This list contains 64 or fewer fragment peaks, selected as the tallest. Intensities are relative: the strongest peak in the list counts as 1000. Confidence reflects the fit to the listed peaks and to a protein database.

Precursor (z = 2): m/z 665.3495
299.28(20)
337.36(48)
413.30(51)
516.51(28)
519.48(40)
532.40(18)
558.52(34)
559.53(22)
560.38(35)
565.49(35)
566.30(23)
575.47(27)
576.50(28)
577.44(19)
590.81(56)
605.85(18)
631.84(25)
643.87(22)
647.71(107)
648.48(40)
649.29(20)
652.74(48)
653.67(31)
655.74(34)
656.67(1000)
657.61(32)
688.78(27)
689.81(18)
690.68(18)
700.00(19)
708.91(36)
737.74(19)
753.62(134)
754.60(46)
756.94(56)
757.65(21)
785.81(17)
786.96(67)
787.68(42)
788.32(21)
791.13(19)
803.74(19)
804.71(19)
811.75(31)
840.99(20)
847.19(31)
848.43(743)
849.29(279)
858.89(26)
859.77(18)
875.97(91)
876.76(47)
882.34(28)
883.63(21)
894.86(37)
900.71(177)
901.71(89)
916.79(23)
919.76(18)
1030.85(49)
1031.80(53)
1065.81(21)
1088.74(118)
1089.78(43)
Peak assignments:
656.67,precursor-H2O²⁺
900.71,y8
753.62,y7
1088.74,y10
901.71,y8+i
1031.80,y9
413.30,b4-NH3
754.60,y7+i
1089.78,y10+i
519.48,y5
560.38,b5-NH3
516.51,y9²⁺
883.63,y8-NH3
Candidates, best first: {"QIGMFSFTGLTK": "probable"}
Modified residues: none
Elemental formula: C61H96N14O17S
Monoisotopic mass: 1328.6799 Da
Stretches of unproven order: Q1-I2, S6-F7, T8-K12

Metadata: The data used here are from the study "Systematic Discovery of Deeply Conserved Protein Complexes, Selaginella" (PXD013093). Organism of origin: Selaginella moellendorffii. Experimental condition: run type: fraction series; material: green tissue; extract: native protein extract, size exclusion chromatography; fraction: SEC fraction 23. Enzymatic digestion was performed using trypsin. Mass spectrometer used: Orbitrap Fusion Lumos. Fragment m/z values are accurate only to about 0.5.